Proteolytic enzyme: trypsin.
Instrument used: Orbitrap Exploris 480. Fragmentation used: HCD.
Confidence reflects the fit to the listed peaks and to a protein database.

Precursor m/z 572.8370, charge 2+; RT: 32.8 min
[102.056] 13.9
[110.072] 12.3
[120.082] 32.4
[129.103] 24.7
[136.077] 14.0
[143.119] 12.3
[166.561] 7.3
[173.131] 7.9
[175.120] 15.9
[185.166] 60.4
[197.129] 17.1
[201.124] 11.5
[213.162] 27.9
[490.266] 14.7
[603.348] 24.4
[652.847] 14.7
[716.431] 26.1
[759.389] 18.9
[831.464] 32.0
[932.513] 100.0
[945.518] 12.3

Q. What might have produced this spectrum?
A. LVTDLLDLSR
Estimated probability: 0.99

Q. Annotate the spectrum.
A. int VT-CO = 173.131; y1 = 175.120; a2 = 185.166; int VT = 201.124; b2 = 213.162; y4 = 490.266; y5 = 603.348; y6 = 716.431; y7 = 831.464; y8 = 932.513

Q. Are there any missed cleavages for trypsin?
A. None present.

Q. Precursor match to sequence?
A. m/z (calc) = 572.8322; error = +8.3 ppm.

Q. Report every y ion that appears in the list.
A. y1, y4, y5, y6, y7 and y8.